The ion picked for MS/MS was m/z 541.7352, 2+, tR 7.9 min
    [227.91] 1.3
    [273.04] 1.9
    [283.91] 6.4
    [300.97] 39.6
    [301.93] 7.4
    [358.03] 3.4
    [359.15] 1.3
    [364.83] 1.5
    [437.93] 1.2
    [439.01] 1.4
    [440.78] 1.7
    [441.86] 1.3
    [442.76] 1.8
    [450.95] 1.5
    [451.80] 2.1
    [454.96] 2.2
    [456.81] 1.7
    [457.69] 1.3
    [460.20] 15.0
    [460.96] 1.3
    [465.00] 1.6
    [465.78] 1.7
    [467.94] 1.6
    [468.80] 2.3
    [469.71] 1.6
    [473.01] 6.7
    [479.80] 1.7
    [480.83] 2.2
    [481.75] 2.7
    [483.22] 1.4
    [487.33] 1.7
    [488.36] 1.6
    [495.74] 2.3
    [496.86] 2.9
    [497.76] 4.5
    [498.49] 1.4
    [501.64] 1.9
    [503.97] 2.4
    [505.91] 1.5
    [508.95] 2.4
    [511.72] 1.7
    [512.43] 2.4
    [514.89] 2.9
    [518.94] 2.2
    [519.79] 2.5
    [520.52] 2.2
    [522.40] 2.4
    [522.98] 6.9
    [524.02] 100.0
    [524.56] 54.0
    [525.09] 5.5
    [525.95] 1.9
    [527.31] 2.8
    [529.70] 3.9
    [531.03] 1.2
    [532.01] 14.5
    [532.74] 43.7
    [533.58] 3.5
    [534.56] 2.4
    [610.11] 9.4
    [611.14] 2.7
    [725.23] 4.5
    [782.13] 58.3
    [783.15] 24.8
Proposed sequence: YHGDGQSYR - high, 95%
Modifications: none
Calculated mass: 1081.4577 Da
Explained intensity: 42%
Bonds covered: 4 of 8
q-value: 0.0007
Residues the ladder does not order: G5-R9
Marked peaks: b2 = 300.97; b3 = 358.03; b4-H2O = 454.96; y8²⁺ = 460.20; b4 = 473.01; parent-H2O²⁺ = 532.74; y5 = 610.11; y5+i = 611.14; y6 = 725.23; y7 = 782.13; y7+i = 783.15

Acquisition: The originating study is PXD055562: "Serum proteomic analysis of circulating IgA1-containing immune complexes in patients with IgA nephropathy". The sample was taken from Homo sapiens. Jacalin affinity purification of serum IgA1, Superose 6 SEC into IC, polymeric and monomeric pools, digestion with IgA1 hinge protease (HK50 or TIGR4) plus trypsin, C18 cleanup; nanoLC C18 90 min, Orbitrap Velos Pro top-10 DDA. The protease here was trypsin. For these measurements the instrument was LTQ Orbitrap Velos. Fragment tolerance: 0.5 m/z.